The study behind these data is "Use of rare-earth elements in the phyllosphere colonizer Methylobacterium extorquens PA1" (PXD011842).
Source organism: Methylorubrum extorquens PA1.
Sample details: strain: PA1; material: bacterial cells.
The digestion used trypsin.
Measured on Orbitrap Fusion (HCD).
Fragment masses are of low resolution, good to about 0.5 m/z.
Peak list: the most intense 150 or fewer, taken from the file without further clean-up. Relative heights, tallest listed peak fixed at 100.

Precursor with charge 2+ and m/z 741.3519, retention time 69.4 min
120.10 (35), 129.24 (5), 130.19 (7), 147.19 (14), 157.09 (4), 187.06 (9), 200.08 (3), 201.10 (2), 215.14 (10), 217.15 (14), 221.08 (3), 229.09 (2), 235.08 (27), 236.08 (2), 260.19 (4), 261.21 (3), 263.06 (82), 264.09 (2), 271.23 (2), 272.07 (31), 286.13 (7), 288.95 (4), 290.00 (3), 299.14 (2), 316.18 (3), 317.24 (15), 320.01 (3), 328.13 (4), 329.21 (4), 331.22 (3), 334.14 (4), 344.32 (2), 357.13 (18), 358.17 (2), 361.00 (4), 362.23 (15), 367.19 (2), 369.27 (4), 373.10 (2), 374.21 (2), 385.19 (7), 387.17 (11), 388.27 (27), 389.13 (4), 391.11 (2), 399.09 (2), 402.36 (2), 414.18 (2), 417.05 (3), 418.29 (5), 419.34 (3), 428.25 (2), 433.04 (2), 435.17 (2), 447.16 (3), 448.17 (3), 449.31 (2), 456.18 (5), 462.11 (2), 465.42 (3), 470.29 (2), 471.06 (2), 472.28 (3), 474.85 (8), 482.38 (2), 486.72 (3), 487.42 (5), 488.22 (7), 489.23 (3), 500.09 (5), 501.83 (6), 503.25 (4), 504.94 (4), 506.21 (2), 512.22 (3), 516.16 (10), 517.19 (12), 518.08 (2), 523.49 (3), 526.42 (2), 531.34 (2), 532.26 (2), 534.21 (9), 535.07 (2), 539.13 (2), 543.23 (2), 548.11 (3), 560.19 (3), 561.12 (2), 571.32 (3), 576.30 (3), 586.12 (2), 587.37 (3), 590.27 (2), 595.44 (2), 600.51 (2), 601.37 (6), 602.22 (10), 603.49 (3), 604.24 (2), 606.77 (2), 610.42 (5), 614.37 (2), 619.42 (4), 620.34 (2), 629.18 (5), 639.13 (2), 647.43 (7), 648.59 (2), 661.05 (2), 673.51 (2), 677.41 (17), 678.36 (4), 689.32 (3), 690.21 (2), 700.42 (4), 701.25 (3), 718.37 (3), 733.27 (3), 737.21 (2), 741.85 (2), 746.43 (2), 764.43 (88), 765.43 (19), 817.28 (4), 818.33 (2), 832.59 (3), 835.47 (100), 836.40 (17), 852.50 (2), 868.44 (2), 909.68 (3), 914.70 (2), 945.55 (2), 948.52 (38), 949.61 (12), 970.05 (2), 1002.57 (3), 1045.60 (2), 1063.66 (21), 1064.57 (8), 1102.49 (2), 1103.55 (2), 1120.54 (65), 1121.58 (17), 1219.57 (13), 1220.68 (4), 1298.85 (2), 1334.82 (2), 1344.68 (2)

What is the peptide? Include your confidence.
FDVGDLASC(cam)EAGIK, high, 99%

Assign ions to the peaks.
m/z 130.19: y1-NH3+
m/z 147.19: y1+
m/z 235.08: a2+
m/z 260.19: y2+
m/z 263.06: b2+
m/z 317.24: y3+
m/z 334.14: a3+
m/z 362.23: b3+
m/z 388.27: y4+
m/z 389.13: y4+ iso1
m/z 516.16: b5-H2O+
m/z 517.19: y5+ or b5-NH3+
m/z 534.21: b5+
m/z 535.07: b5+ iso1
m/z 619.42: a6+
m/z 647.43: b6+
m/z 648.59: b6+ iso1
m/z 677.41: y6+
m/z 678.36: y6+ iso1
m/z 700.42: b7-H2O+
m/z 701.25: b7-H2O+ iso1
m/z 718.37: b7+
m/z 746.43: y7-H2O+
m/z 764.43: y7+
m/z 765.43: y7+ iso1
m/z 835.47: y8+
m/z 836.40: y8+ iso1
m/z 948.52: y9+
m/z 949.61: y9+ iso1
m/z 1045.60: y10-H2O+
m/z 1063.66: y10+
m/z 1064.57: y10+ iso1
m/z 1120.54: y11+
m/z 1121.58: y11+ iso1
m/z 1219.57: y12+
m/z 1220.68: y12+ iso1

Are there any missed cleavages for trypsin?
Missed sites: 0.

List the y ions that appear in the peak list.
y1, y2, y3, y4, y6, y7, y8, y9, y10, y11 and y12.